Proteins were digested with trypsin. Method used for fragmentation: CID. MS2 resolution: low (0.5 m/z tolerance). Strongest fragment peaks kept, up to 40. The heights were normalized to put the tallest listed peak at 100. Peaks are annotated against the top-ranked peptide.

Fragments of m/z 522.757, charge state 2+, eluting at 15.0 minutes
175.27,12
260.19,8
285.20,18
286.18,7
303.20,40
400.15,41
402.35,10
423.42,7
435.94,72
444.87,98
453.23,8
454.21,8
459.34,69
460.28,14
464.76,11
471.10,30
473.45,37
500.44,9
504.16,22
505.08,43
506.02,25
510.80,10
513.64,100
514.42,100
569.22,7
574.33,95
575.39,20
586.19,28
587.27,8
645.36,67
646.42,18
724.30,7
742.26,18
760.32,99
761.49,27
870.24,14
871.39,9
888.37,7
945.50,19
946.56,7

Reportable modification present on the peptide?
Negative.

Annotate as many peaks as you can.
513.64 (p-H2O++); 760.32 (y7); 444.87 (y8++); 574.33 (y5); 459.34 (y4); 645.36 (y6); 400.15 (b4); 303.20 (y2); 473.45 (y9++); 471.10 (b5); 586.19 (b6); 761.49 (y7 M+1); 575.39 (y5 M+1); 945.50 (y9); 742.26 (b8); 285.20 (b3); 646.42 (y6 M+1); 460.28 (y4 M+1); 870.24 (b9); 175.27 (y1); 402.35 (y3); 871.39 (b9 M+1); 454.21 (b5-NH3); 587.27 (b6 M+1); 453.23 (b5-H2O); 888.37 (y8); 724.30 (b8-H2O); 946.56 (y9 M+1); 569.22 (b6-NH3)

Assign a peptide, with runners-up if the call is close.
- VGQDADGVQR - 0.99

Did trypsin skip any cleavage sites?
No site was missed.